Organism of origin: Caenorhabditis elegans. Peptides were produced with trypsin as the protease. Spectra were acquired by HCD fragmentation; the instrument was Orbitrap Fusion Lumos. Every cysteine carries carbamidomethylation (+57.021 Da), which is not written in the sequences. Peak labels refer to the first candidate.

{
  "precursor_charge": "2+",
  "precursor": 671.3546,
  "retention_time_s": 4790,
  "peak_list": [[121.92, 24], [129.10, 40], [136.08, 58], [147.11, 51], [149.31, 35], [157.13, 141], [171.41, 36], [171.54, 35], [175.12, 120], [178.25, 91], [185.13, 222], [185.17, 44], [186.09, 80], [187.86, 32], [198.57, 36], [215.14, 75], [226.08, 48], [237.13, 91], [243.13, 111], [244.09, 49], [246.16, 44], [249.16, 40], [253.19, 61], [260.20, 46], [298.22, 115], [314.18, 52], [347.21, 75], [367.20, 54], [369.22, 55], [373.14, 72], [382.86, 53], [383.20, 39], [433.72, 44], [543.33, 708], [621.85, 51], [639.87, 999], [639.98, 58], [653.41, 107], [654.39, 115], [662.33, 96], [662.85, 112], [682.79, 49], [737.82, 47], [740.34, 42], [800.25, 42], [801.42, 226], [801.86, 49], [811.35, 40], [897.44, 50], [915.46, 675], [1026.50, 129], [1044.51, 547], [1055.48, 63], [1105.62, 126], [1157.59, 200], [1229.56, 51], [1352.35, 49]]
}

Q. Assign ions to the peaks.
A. 175.12 -> y1+; 246.16 -> y2+; 347.21 -> y3+; 543.33 -> y5+; 801.42 -> y7+; 915.46 -> y8+; 1044.51 -> y9+; 1157.59 -> y10+; 185.13 -> b2+; 298.22 -> b3+; 897.44 -> y8-H2O+; 1026.50 -> y9-H2O+; 157.13 -> a2+; 662.85 -> precursor-NH3++; 215.14 -> internal-LE-CO; 226.08 -> internal-EN-H2O; 243.13 -> internal-LE; 244.09 -> internal-EN; 314.18 -> internal-ALE; 369.22 -> internal-PVTA; 373.14 -> internal-ENE

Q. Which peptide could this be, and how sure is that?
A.
1) LALENEEPVTAR: 99%

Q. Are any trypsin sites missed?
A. No site was missed.

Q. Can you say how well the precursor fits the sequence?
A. We calculate m/z 671.3541, so the error is +0.8 ppm.